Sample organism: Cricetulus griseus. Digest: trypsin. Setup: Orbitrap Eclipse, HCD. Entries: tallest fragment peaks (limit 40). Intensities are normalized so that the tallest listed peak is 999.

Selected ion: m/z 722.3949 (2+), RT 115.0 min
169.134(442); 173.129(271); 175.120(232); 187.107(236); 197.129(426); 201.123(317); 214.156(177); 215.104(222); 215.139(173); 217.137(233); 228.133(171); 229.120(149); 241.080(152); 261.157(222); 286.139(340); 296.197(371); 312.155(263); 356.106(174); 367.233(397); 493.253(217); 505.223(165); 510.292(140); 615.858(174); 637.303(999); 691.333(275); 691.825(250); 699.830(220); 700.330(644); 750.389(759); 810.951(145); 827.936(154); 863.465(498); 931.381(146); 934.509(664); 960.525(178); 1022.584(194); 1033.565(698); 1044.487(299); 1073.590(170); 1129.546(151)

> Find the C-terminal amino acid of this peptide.
Residue: arginine (R).

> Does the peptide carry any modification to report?
No.

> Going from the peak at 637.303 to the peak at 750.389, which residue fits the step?
The residue matching the gap of 113.086 is leucine or isoleucine (L/I), residue mass 113.084.

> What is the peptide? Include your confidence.
1. DVPVVAILGSGGGFR - highly likely

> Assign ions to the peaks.
169.13  internal VP-CO
175.12  y1+
187.11  a2+
197.13  internal VP
215.10  b2+
296.20  internal VPV
312.16  b3+
367.23  internal PVVA
493.25  y5+
510.29  b5+
637.30  y7+
750.39  y8+
863.47  y9+
934.51  y10+
1033.57  y11+

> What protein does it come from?
Phospholipase A2 (Pla2g4a, G3GWV5), residues 186 to 200.